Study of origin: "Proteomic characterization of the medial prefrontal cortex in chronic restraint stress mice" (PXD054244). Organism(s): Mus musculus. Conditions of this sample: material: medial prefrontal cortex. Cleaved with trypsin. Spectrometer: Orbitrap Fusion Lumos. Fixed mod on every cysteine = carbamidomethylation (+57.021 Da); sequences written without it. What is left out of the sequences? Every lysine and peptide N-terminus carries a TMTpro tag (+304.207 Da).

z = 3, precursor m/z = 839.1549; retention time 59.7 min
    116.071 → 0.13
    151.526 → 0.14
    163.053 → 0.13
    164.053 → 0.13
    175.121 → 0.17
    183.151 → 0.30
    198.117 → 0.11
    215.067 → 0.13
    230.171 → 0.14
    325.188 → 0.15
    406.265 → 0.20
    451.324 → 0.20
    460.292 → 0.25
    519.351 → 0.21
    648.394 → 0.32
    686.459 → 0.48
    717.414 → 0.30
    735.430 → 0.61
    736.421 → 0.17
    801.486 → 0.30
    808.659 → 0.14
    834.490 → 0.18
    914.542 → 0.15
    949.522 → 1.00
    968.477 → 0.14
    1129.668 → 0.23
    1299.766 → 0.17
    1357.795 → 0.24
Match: TLESVDPLGGLNTIDILTAIR
How sure: 99%
Formula: C105[13C]7H192N26[15N]2O36 | Mass error: +7.9 ppm | Bonds covered: 12 of 20 | Species: Mus musculus | Stretches of unproven order: P7-G9, G10-L11, N12-I14, T18-I20
Peak assignments: 175.121 y1, 325.188 internal-PLGG, 406.265 b1, 460.292 y4, 519.351 b2, 648.394 b3, 686.459 y6, 717.414 b4-H2O, 735.430 b4, 801.486 y7, 834.490 b5, 949.522 b6, 1129.668 y10, 1299.766 y12